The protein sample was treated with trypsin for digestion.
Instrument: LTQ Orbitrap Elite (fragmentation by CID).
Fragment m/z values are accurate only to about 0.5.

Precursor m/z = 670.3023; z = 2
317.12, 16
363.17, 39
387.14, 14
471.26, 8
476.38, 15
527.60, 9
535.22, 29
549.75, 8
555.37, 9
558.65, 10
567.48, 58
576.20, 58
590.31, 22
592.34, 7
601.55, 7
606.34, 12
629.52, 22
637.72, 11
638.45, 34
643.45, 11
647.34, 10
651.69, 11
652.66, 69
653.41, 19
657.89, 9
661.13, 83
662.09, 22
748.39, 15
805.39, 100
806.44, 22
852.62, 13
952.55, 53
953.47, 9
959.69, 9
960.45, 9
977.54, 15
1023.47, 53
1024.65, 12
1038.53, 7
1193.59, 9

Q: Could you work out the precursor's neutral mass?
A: M = (m/z − 1.00728) × 2 = 1338.590 Da.

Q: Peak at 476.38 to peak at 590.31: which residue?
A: The gap amounts to 113.93; the matching residue is asparagine (N) at residue mass 114.04.

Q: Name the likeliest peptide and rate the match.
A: GMQAM(ox)GSANLTDK (0.99)

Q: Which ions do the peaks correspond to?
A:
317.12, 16 b3+
363.17, 39 y3+
387.14, 14 ?
471.26, 8 ?
476.38, 15 y4+
527.60, 9 ?
535.22, 29 b5+
549.75, 8 ?
555.37, 9 ?
558.65, 10 ?
567.48, 58 y11-H2O++
576.20, 58 y11++
590.31, 22 y5+
592.34, 7 b6+
601.55, 7 ?
606.34, 12 ?
629.52, 22 ?
637.72, 11 ?
638.45, 34 ?
643.45, 11 ?
647.34, 10 ?
651.69, 11 ?
652.66, 69 ?
653.41, 19 ?
657.89, 9 ?
661.13, 83 prec-H2O++
662.09, 22 ?
748.39, 15 y7+
805.39, 100 y8+
806.44, 22 y8+ isotope
852.62, 13 ?
952.55, 53 y9+
953.47, 9 y9+ isotope
959.69, 9 ?
960.45, 9 b10-NH3+
977.54, 15 b10+
1023.47, 53 y10+
1024.65, 12 y10+ isotope
1038.53, 7 ?
1193.59, 9 b12+